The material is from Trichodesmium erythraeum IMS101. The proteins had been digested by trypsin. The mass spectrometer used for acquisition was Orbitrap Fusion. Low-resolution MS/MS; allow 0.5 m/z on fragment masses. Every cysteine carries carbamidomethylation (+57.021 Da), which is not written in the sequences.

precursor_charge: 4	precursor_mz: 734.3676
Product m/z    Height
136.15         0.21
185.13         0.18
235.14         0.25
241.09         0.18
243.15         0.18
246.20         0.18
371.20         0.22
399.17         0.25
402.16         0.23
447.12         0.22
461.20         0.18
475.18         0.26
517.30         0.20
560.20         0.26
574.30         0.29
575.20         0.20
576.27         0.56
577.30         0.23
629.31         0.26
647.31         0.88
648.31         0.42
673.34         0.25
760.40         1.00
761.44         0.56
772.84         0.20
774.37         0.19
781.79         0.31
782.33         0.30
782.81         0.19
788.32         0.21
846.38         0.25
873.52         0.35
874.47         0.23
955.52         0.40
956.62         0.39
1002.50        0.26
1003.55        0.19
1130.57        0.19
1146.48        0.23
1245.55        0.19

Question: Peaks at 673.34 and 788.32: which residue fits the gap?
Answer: They sit 114.98 apart, and that matches aspartate (D) (residue mass 115.03).

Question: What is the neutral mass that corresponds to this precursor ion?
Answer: 2933.441 Da, obtained as 4 × (m/z − 1.00728).

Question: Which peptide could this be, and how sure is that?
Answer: LAEM[+15.9949]LVDKETVDSDELQELLATNDVK
Probability correct: 99%

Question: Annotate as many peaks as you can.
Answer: [(246.20, "y2"), (475.18, "y4"), (576.27, "y5"), (647.31, "y6"), (760.40, "y7"), (873.52, "y8"), (1002.50, "y9"), (1130.57, "y10"), (185.13, "b2"), (461.20, "b4"), (574.30, "b5"), (673.34, "b6"), (788.32, "b7"), (1146.48, "b10"), (1245.55, "b11"), (781.79, "b14++"), (846.38, "b15++"), (629.31, "y6-H2O"), (772.84, "b14-H2O++"), (577.30, "y5 isotope"), (648.31, "y6 isotope"), (761.44, "y7 isotope"), (874.47, "y8 isotope"), (1003.55, "y9 isotope")]

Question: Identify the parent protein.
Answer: ATP-dependent zinc metalloprotease FtsH (ftsH, Q10Y67), residues 583 to 608.